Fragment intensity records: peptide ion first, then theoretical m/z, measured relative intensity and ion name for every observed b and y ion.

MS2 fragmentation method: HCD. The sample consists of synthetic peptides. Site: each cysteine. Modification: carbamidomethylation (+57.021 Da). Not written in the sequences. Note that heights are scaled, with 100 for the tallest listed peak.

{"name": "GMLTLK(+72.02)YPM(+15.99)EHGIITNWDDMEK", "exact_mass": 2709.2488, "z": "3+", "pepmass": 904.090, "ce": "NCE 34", "x": [147.113, 276.155, 407.196, 412.168, 522.223, 637.250, 729.838, 823.329, 937.372, 976.517, 1038.420], "abundance": [98, 74, 92, 31, 100, 57, 26, 37, 26, 11, 45], "label": ["y1+", "y2+", "y3+", "y6++", "y4+", "y5+", "y12++", "y6+", "y7+", "b8+", "y8+"]}

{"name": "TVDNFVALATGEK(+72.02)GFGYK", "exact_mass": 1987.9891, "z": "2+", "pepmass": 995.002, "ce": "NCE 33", "x": [147.113, 201.123, 310.176, 316.150, 367.198, 430.193, 514.266, 571.287, 577.262, 747.367, 771.404, 900.446, 957.468, 1058.515, 1129.552, 1242.636, 1313.674, 1412.742], "abundance": [51, 59, 32, 34, 46, 33, 44, 100, 77, 33, 62, 17, 68, 71, 92, 58, 80, 21], "label": ["y1+", "b2+", "y2+", "b3+", "y3+", "b4+", "y4+", "y5+", "b5+", "b7+", "y6+", "y7+", "y8+", "y9+", "y10+", "y11+", "y12+", "y13+"]}

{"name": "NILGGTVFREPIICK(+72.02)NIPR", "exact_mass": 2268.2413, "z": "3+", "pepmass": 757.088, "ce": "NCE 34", "x": [175.119, 228.134, 272.172, 341.218, 385.256, 398.240, 499.299, 699.415, 802.446, 885.982, 936.512, 965.022, 1297.726], "abundance": [16, 100, 28, 21, 6, 3, 7, 9, 21, 13, 15, 48, 3], "label": ["y1+", "b2+", "y2+", "b3+", "y3+", "b4+", "y4+", "y5+", "b8+", "b15++", "y15++", "y16++", "b12+"]}

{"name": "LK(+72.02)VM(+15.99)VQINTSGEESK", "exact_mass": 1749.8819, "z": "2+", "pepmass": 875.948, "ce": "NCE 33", "x": [147.113, 234.145, 314.207, 363.187, 413.276, 549.251, 560.311, 636.284, 737.331, 787.438, 851.374, 964.458, 1092.517, 1191.585, 1338.621, 1437.689], "abundance": [15, 25, 100, 4, 53, 18, 15, 20, 24, 4, 39, 36, 37, 38, 22, 28], "label": ["y1+", "y2+", "b2+", "y3+", "b3+", "y5+", "b4+", "y6+", "y7+", "b6+", "y8+", "y9+", "y10+", "y11+", "y12+", "y13+"]}

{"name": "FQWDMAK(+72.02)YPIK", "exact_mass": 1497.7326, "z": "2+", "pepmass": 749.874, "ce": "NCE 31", "x": [147.113, 260.197, 276.134, 357.250, 462.214, 490.221, 520.313, 612.310, 620.279, 720.429, 791.466, 922.507, 1037.534, 1223.613, 1239.550], "abundance": [28, 8, 100, 66, 7, 2, 33, 2, 4, 15, 26, 21, 28, 41, 1], "label": ["y1+", "y2+", "b2+", "y3+", "b3+", "b7++", "y4+", "y9++", "b9++", "y5+", "y6+", "y7+", "y8+", "y9+", "b9+"]}

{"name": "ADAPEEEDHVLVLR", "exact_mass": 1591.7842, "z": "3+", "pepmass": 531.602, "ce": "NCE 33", "x": [175.119, 187.071, 288.203, 368.745, 387.271, 426.259, 490.780, 500.355, 555.301, 599.424, 619.822, 668.349, 736.483, 851.510, 980.552, 1109.595], "abundance": [47, 24, 18, 16, 33, 10, 8, 100, 7, 54, 5, 9, 28, 19, 21, 2], "label": ["y1+", "b2+", "y2+", "y6++", "y3+", "y7++", "y8++", "y4+", "y9++", "y5+", "y10++", "y11++", "y6+", "y7+", "y8+", "y9+"]}

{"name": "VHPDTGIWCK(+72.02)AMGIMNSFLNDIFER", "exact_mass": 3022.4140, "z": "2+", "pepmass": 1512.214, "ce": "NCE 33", "x": [175.119, 237.135, 304.162, 449.214, 451.230, 564.314, 607.283, 679.341, 720.367, 793.384], "abundance": [43, 14, 11, 2, 22, 100, 2, 15, 2, 32], "label": ["y1+", "b2+", "y2+", "b4+", "y3+", "y4+", "b6+", "y5+", "b7+", "y6+"]}

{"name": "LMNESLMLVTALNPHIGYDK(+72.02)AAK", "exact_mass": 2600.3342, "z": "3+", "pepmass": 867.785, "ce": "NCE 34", "x": [147.113, 218.150, 245.132, 289.187, 359.175, 488.217, 489.303, 537.783, 575.249, 586.309, 688.333, 735.391, 767.393, 785.915, 819.374, 824.415, 835.449, 891.991, 937.499, 1074.558, 1171.611, 1469.775, 1570.822, 1669.891, 1782.975], "abundance": [15, 17, 47, 8, 12, 9, 19, 12, 8, 18, 9, 6, 10, 19, 6, 60, 10, 9, 31, 20, 100, 19, 33, 11, 6], "label": ["y1+", "y2+", "b2+", "y3+", "b3+", "b4+", "y4+", "y9++", "b5+", "y10++", "b6+", "y13++", "y6+", "y14++", "b7+", "y7+", "y15++", "y16++", "y8+", "y9+", "y10+", "y13+", "y14+", "y15+", "y16+"]}

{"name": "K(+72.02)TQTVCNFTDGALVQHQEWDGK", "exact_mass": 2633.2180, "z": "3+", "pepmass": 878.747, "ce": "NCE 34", "x": [147.113, 204.134, 302.171, 319.161, 430.230, 450.204, 505.241, 531.277, 620.309, 634.283, 662.796, 684.339, 741.852, 762.342, 792.376, 865.910, 899.401, 1027.459, 1126.528, 1239.612, 1310.649, 1367.670, 1482.697, 1583.745, 1730.813], "abundance": [20, 96, 77, 48, 44, 7, 39, 26, 11, 39, 39, 12, 9, 48, 9, 16, 100, 50, 53, 52, 11, 61, 35, 41, 10], "label": ["y1+", "y2+", "b2+", "y3+", "b3+", "y7++", "y4+", "b4+", "y10++", "y5+", "b11++", "y12++", "y13++", "y6+", "y14++", "y15++", "y7+", "y8+", "y9+", "y10+", "y11+", "y12+", "y13+", "y14+", "y15+"]}

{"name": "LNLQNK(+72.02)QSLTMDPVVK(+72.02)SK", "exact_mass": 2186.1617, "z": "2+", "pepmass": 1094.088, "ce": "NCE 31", "x": [147.113, 228.134, 234.145, 341.218, 434.261, 469.277, 533.329, 556.309, 583.320, 632.398, 729.451, 729.867, 783.436, 827.927, 844.477, 859.953, 911.495, 923.983, 975.518, 977.519, 980.525, 998.527, 1037.546, 1076.566, 1111.611, 1189.650, 1212.658, 1276.682, 1343.699, 1404.740, 1458.726, 1604.856, 1718.899, 1753.915, 1846.958, 1960.042], "abundance": [8, 67, 42, 27, 95, 14, 42, 11, 17, 3, 100, 1, 24, 1, 33, 1, 7, 4, 23, 7, 4, 5, 1, 48, 7, 20, 3, 54, 1, 25, 4, 17, 13, 1, 1, 1], "label": ["y1+", "b2+", "y2+", "b3+", "y3+", "b4+", "y4+", "b9++", "b5+", "y5+", "y6+", "b12++", "b6+", "b14++", "y7+", "y14++", "b7+", "y15++", "y8+", "b16++", "y16++", "b8+", "y17++", "y9+", "b9+", "y10+", "b10+", "y11+", "b11+", "y12+", "b12+", "y13+", "y14+", "b15+", "y15+", "y16+"]}

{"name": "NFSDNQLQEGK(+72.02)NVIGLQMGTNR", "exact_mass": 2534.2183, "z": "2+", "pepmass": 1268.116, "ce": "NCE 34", "x": [175.119, 262.119, 289.162, 447.231, 464.178, 578.221, 578.271, 706.279, 706.330, 876.436, 989.520, 1088.588, 1202.631, 1402.747, 1459.769, 1588.811, 1716.870, 1829.954], "abundance": [28, 17, 11, 33, 7, 10, 31, 12, 22, 100, 53, 12, 31, 10, 42, 27, 20, 10], "label": ["y1+", "b2+", "y2+", "y4+", "b4+", "b5+", "y5+", "b6+", "y6+", "y8+", "y9+", "y10+", "y11+", "y12+", "y13+", "y14+", "y15+", "y16+"]}

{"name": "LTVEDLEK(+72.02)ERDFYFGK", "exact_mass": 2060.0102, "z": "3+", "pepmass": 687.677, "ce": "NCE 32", "x": [147.113, 204.134, 215.139, 314.207, 351.203, 443.250, 466.735, 500.763, 514.266, 531.256, 558.277, 565.285, 631.314, 661.334, 671.361, 695.836, 752.378, 776.361, 809.891, 874.412, 923.947, 929.449, 932.462, 957.960, 974.470, 1061.505, 1129.562, 1261.621, 1390.664, 1400.690, 1503.748, 1747.817], "abundance": [41, 68, 66, 10, 57, 8, 3, 1, 21, 2, 13, 12, 7, 19, 1, 11, 22, 7, 45, 100, 91, 13, 13, 1, 52, 9, 6, 8, 7, 1, 1, 3], "label": ["y1+", "y2+", "b2+", "b3+", "y3+", "b4+", "y7++", "b8++", "y4+", "y8++", "b5+", "b9++", "y9++", "y5+", "b6+", "y10++", "y11++", "y6+", "y12++", "y13++", "y14++", "b14++", "y7+", "b15++", "y15++", "y8+", "b9+", "y9+", "y10+", "b11+", "y11+", "y13+"]}

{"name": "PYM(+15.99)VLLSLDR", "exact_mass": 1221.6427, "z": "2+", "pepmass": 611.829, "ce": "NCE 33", "x": [175.119, 261.123, 290.146, 403.230, 408.159, 481.771, 490.262, 507.227, 563.302, 603.346, 620.311, 716.430, 733.395, 815.499, 962.534, 1125.597], "abundance": [39, 54, 4, 6, 75, 3, 44, 27, 2, 64, 11, 89, 2, 100, 52, 23], "label": ["y1+", "b2+", "y2+", "y3+", "b3+", "y8++", "y4+", "b4+", "y9++", "y5+", "b5+", "y6+", "b6+", "y7+", "y8+", "y9+"]}